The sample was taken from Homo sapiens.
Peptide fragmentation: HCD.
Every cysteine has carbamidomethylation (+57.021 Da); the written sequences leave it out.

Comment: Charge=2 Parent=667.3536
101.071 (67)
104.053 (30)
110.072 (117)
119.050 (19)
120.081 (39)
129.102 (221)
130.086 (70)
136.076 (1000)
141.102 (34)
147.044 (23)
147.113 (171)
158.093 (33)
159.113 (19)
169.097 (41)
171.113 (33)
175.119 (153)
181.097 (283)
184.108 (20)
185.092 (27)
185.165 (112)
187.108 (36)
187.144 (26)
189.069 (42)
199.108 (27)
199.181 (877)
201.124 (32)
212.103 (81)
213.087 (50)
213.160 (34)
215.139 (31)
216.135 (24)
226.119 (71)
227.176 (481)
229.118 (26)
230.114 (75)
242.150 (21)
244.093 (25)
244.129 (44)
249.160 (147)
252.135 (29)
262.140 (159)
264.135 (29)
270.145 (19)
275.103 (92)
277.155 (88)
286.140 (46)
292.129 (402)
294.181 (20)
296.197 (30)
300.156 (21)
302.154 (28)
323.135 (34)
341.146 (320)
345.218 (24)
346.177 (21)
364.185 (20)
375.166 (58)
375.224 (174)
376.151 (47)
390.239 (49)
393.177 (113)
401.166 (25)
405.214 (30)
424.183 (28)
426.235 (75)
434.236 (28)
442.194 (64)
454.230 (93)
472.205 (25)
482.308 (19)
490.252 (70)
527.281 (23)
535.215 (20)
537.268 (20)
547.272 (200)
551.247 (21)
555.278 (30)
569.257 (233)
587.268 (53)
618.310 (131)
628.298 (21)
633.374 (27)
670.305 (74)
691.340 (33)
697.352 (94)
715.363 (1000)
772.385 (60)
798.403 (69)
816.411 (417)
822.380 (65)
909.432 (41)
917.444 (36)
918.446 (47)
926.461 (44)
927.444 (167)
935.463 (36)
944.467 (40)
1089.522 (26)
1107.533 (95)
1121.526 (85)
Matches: {"LLYQTPAGDLDK": "confident"}
PTMs: none
Matched intensity: 79%
Source protein: 2'-5'-oligoadenylate synthase 3 (OAS3, Q9Y6K5)
Taxon: Homo sapiens
Measured neutral mass: 1332.693 Da
Peak assignments: 147.113 (y1) | 262.140 (y2) | 375.224 (y3) | 490.252 (y4) | 547.272 (y5) | 618.310 (y6) | 715.363 (y7) | 816.411 (y8) | 944.467 (y9) | 1107.533 (y10) | 227.176 (b2) | 390.239 (b3) | 129.102 (y1-H2O) | 130.086 (y1-NH3) | 244.129 (y2-H2O) | 697.352 (y7-H2O) | 798.403 (y8-H2O) | 926.461 (y9-H2O) | 927.444 (y9-NH3) | 1089.522 (y10-H2O) | 199.181 (a2) | 141.102 (PA-CO internal) | 169.097 (PA internal) | 171.113 (TP-CO internal) | 181.097 (TP-H2O internal) | 199.108 (TP internal) | 201.124 (DL-CO internal) | 212.103 (QT-H2O internal) | 226.119 (PAG internal) | 229.118 (DL internal) | 230.114 (QT internal) | 244.093 (AGD internal) | 249.160 (LY-CO internal) | 252.135 (TPA-H2O internal) | 264.135 (YQ-CO internal) | 270.145 (TPA internal) | 277.155 (LY internal) | 286.140 (GDL internal) | 292.129 (YQ internal) | 341.146 (PAGD internal) | 375.166 (YQT-H2O internal) | 393.177 (YQT internal) | 401.166 (GDLD internal) | 405.214 (LYQ internal) | 454.230 (PAGDL internal) | 569.257 (PAGDLD internal) | 101.071 (imm(Q)) | 136.076 (imm(Y))